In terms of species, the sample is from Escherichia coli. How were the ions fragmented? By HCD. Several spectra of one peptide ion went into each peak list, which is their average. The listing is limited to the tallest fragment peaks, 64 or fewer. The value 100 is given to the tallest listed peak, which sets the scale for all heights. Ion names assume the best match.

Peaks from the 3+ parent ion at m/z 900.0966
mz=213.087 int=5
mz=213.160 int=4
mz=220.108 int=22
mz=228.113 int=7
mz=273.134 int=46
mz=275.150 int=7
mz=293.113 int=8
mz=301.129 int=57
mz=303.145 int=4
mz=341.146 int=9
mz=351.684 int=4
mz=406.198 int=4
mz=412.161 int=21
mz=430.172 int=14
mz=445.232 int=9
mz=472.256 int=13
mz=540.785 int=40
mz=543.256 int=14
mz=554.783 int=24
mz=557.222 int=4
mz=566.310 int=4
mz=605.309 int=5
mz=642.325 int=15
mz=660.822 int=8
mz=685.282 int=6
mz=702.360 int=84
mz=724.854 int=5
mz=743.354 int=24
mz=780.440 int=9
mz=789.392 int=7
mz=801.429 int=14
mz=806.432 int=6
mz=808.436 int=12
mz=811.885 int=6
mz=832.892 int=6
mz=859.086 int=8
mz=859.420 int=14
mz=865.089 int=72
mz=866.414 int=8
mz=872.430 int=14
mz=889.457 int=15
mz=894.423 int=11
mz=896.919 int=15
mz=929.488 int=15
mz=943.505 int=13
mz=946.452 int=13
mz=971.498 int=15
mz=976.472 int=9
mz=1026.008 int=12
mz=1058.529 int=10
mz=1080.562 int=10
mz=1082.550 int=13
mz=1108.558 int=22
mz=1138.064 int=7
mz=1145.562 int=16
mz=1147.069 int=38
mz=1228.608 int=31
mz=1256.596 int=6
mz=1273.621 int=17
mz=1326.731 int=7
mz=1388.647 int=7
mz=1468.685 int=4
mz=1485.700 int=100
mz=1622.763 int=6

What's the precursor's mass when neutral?
It comes to 2697.268 Da, via (m/z − 1.00728) × 3.

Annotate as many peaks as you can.
mz,ion
213.087,internal-PD
213.160,internal-IV
273.134,a2
293.113,internal-YE
301.129,b2
341.146,internal-PDQ
351.684,y6 2+
406.198,internal-YEI
412.161,b3-H2O
430.172,b3
543.256,b4
557.222,internal-PDQSE
605.309,y5
642.325,b5
685.282,internal-PDQSEQ
702.360,y6
743.354,y13 2+
789.392,b6
801.429,y7
811.885,y14 2+
894.423,p-NH3 3+
929.488,y8
946.452,y16-H2O 2+
1058.529,y9
1145.562,y10
1256.596,y11-NH3
1273.621,y11
1388.647,y12
1468.685,y13-NH3
1485.700,y13
1622.763,y14

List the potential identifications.
- HYEIVFM[+57.0215]VHPDQSEQVPGMIER, 95%

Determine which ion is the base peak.
The peak at m/z 1485.700 is y13: the last 13 residues (PDQSEQVPGMIER), charge 1+.

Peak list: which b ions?
b2, b3, b4, b5 and b6.

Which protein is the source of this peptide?
Small ribosomal subunit protein bS6 (rpsF, P02358), residues 3 to 24.

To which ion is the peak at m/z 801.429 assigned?
Assignment for m/z 801.429: y7, i.e. the last 7 residues (VPGMIER), charge 1+.